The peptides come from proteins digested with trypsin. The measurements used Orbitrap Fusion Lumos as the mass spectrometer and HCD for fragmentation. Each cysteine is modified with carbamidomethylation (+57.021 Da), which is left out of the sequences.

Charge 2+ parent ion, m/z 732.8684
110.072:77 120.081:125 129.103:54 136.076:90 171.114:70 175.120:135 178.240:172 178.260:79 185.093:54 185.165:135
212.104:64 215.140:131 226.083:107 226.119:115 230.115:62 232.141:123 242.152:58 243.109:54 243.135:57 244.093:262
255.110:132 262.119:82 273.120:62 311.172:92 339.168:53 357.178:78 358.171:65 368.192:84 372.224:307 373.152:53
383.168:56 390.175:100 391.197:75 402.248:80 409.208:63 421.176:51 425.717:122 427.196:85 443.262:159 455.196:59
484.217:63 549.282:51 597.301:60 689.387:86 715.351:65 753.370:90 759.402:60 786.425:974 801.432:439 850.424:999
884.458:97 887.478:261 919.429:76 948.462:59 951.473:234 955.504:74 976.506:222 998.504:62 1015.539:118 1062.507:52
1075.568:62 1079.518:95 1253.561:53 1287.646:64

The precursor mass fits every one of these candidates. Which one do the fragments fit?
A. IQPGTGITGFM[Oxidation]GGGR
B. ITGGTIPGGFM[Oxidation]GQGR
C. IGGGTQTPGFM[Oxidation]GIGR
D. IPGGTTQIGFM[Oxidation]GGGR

Answer: C

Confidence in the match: confident, 99%
Ion assignments: y8 (850.424); y8-CH4SO (786.425); y9-CH4SO (887.478); y9 (951.473); y1 (175.120); imm. F (120.081); y2 (232.141); y8 2+ (425.717); y10-CH4SO (1015.539); y10 (1079.518); y7 (753.370); b5-H2O (368.192); y4 (402.248); b2 (171.114); y14-CH4SO (1287.646); internal GGGT (273.120); b7-H2O (597.301); y10-NH3 (1062.507); y5 (549.282)